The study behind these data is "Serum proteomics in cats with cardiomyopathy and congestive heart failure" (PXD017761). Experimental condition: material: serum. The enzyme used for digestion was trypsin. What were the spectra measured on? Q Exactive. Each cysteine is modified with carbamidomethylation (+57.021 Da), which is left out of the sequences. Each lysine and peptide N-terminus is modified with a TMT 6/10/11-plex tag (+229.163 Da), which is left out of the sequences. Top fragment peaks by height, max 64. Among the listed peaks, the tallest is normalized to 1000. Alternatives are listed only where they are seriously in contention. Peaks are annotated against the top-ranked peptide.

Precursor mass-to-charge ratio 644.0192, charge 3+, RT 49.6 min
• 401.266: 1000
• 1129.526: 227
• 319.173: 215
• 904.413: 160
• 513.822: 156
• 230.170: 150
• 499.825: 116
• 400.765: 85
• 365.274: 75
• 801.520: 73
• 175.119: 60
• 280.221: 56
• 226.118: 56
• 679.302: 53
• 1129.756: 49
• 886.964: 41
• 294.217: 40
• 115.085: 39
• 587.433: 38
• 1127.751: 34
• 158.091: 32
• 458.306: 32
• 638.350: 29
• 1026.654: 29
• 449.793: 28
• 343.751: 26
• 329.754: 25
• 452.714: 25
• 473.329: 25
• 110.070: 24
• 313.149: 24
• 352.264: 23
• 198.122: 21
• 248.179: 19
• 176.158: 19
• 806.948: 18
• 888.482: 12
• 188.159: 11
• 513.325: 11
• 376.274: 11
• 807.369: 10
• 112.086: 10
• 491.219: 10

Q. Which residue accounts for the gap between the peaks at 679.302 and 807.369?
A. They sit 128.067 apart, and that matches glutamine (Q) (residue mass 128.059).

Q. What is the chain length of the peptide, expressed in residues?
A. 14 residues.

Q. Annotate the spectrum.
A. 175.119 is y1, 319.173 is y3, 491.219 is y5, 679.302 is y7, 807.369 is y8, 904.413 is y9, 452.714 is y9^2, 1129.526 is y11, 587.433 is b1, 294.217 is b1^2, 343.751 is b2^2, 801.520 is b3, 401.266 is b3^2, 449.793 is b4^2, 513.822 is b5^2, 158.091 is y1-NH3, 638.350 is precursor-NH3^3, 226.118 is internal-PQ, 313.149 is internal-PQS, 112.086 is imm(R-NH3), 230.170 is whole tag

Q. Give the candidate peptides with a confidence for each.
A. KVDPQPQSTGDGSR (99%)